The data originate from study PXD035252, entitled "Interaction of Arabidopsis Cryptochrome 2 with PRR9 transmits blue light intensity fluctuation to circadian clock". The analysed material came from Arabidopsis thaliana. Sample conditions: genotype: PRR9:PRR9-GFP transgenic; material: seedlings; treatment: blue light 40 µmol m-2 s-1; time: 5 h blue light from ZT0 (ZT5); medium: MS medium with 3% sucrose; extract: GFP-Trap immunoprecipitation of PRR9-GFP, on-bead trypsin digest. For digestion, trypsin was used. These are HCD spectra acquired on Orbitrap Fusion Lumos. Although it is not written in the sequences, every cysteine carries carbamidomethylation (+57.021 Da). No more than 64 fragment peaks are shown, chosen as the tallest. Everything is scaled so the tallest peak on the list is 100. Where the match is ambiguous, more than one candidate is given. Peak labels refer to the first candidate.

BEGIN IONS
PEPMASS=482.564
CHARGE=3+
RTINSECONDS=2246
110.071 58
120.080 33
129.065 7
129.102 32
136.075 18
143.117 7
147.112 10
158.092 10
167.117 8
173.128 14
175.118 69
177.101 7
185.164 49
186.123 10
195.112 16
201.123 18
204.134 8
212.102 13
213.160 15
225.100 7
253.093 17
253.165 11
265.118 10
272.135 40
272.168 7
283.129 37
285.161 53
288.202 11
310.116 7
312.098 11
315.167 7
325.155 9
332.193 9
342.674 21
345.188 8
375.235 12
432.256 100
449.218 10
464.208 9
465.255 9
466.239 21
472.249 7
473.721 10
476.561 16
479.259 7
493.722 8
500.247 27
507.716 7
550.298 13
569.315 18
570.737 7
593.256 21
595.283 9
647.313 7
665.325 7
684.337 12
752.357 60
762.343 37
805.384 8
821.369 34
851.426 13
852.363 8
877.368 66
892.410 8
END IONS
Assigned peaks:
y4 432.256
y1 175.118
b7 877.368
Imm-H 110.071
y5++ 285.161
int(RD) 272.135
b6 762.343
Imm-F 120.080
b4 500.247
y6++ 342.674
int(SL) 201.123
y5 569.315
int(DH) 253.093
p-H2O+++ 476.561
int(SL-CO) 173.128
y3 375.235
y6 684.337
y2 288.202
b2-NH3 253.165
y8++ 473.721
y1-NH3 158.092
b5 647.313
int(DH-CO) 225.100
int(DHG) 310.116
a4 472.249
b8++ 507.716
b10-H2O++ 570.737
Peptide: IRDDFDDHGSLR
ID confidence: confident
Mods: none
Elemental formula: C60H92N20O22
Intensity explained: 56%
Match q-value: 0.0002
Measured neutral mass: 1444.670 Da
Likely co-fragmented peptide: IVSDAFQGK, charge 2, m/z 482.76; its peaks: y1 147.112, y2 204.134, b2 213.160, y3 332.193, y4 479.259, y5 550.298, y6 665.325, y7 752.357, y8 851.426